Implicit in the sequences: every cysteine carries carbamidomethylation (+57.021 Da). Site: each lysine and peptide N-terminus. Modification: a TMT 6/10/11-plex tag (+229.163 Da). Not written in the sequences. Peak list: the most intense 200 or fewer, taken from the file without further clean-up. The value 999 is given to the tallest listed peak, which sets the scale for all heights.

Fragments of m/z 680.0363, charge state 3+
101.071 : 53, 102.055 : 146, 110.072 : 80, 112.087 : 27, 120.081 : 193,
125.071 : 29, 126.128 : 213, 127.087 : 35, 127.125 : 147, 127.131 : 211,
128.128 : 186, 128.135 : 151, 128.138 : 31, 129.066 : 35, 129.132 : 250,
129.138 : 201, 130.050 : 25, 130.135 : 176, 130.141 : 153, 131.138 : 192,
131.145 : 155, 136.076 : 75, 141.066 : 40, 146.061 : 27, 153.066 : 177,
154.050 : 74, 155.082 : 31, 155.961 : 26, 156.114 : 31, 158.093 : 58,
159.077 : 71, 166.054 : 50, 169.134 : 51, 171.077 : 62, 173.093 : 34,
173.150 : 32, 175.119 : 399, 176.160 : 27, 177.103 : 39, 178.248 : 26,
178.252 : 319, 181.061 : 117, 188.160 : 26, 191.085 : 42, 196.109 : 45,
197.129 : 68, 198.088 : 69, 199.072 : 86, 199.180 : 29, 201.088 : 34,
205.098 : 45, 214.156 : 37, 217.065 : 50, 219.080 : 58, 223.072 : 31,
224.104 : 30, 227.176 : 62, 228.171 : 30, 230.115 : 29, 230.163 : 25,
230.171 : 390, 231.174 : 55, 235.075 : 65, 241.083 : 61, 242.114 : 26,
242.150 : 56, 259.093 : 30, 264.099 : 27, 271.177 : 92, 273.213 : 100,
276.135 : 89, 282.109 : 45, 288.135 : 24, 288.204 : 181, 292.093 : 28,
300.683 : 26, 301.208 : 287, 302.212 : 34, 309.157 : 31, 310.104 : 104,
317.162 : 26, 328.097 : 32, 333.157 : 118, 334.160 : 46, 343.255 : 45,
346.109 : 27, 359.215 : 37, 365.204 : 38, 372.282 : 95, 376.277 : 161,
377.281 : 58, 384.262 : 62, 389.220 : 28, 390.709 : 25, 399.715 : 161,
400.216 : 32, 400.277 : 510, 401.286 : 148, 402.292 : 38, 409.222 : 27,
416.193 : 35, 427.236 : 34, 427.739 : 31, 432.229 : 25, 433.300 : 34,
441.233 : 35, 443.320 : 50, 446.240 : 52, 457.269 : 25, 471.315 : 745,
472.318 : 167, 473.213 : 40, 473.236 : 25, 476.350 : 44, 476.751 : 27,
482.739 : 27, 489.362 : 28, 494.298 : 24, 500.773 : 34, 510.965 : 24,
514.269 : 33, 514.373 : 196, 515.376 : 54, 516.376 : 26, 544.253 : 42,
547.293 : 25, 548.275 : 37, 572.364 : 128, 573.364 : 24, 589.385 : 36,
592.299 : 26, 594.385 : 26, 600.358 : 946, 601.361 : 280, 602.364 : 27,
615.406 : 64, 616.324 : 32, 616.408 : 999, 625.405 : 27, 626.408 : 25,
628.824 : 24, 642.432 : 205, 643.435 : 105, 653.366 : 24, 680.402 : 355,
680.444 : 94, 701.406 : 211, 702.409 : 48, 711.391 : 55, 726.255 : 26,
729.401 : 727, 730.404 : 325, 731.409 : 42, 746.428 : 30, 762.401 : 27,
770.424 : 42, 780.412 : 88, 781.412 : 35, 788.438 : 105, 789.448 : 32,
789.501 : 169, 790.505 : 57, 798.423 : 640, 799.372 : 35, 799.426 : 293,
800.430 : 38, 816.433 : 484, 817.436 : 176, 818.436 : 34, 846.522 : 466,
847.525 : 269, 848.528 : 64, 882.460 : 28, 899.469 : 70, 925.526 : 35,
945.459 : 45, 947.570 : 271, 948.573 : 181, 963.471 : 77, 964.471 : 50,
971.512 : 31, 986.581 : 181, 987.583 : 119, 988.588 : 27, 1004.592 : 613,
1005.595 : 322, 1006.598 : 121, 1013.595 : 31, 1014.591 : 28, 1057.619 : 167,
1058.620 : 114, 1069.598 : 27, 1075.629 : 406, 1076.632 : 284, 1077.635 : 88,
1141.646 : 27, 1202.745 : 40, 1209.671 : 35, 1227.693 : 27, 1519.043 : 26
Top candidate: AVAEESM(ox)AGTGFQIILR - 0.99
Chemical formula: C86[13C]4H149N22[15N]O28S; Monoisotopic mass: 2037.0768 Da; Error: +5.1 ppm; Share of listed intensity explained: 74%; Cleavages seen: 16 of 16; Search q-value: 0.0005; Taxon: Desulfitobacterium hafniense; Measured neutral mass: 2037.087 Da; Termini: one end was not made by the enzyme
Marked peaks: b(4) 600.358, b(3) 471.315, b(5) 729.401, b(6)-H2O 798.423, y(9) 1004.592, b(2) 400.277, b(6) 816.433, y(7) 846.522, y(10) 1075.629, y(1) 175.119, cleaved tag 230.171, b(5) 13C 730.404, y(9) 13C 1005.595, b(6)-H2O 13C 799.426, b(1) 301.208, y(10) 13C 1076.632, b(4) 13C 601.361, y(8) 947.570, y(7) 13C 847.525, reporter ion 129.132, reporter ion 126.128, a(5) 701.406, reporter ion 127.131, y(5) 642.432, reporter ion 129.138, y(4) 514.373, immonium F 120.081, reporter ion 131.138, reporter ion 128.128, y(8) 13C 948.573, y(2) 288.204, y(9)-H2O 986.581, reporter ion 130.135, b(6) 13C 817.436, y(6) 789.501, b(3) 13C 472.318, y(10)-H2O 1057.619, reporter ion 131.145, reporter ion 130.141, reporter ion 128.135, y(3) 401.286, reporter ion 127.125, immonium E 102.055, a(4) 572.364, y(9) 13C2 1006.598, y(9)-H2O 13C 987.583, internal GFQ 333.157, y(10)-H2O 13C 1058.620, y(5) 13C 643.435, a(6) 788.438, a(1) 273.213, a(2) 372.282, y(2)-NH3 271.177, internal FQ 276.135, y(10) 13C2 1077.635, b(7) 963.471, internal GT 159.077, b(7)-CH4SO 899.469, internal SM(ox) 235.075, y(7) 13C2 848.528, internal II 227.176, y(3)-NH3 384.262, internal EE-H2O 241.083, internal M(ox)A 219.080, y(1)-NH3 158.093, y(6) 13C 790.505, internal QI 242.150, b(5)-H2O 711.391, cleaved tag 13C 231.174, y(4) 13C 515.376, immonium Q 101.071, internal GFQI 446.240, b(7) 13C 964.471, internal SM(ox)-H2O 217.065, a(3) 443.320, a(5) 13C 702.409, internal GFQ 13C 334.160, internal GF 205.098, b(7)-H2O 945.459, b(5) 13C2 731.409, internal M(ox)A-CO 191.085, internal GT-H2O 141.066, internal GF-CO 177.103, y(3) 13C 402.292, b(6)-H2O 13C2 800.430, internal QI-CO 214.156, internal AG 129.066, internal AE 201.088, internal AE-CO 173.093, b(1) 13C 302.212, b(6) 13C2 818.436, a(6) 13C 789.448, reporter ion 128.138, internal EE 259.093, internal II-CO 199.180, internal AGT 230.115, internal FQI 389.220, y(5)-NH3 625.405, y(9)-H2O 13C2 988.588, immonium R-NH3 112.087, b(4) 13C2 602.364, y(4) 13C2 516.376, a(4) 13C 573.364

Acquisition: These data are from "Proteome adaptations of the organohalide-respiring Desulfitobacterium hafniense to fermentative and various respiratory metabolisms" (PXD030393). organism=Desulfitobacterium hafniense DCB-2. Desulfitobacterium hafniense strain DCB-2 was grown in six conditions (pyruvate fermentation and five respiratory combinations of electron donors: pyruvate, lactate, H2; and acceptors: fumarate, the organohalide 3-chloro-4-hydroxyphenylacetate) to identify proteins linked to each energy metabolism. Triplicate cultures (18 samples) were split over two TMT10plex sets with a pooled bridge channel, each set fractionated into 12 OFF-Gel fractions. Experimental condition: strain: DCB-2; material: cells; extract: OFF-Gel peptide fraction; fraction: 02. Proteins were digested with trypsin. Tandem mass spectra were obtained on Orbitrap Fusion Lumos by means of HCD fragmentation.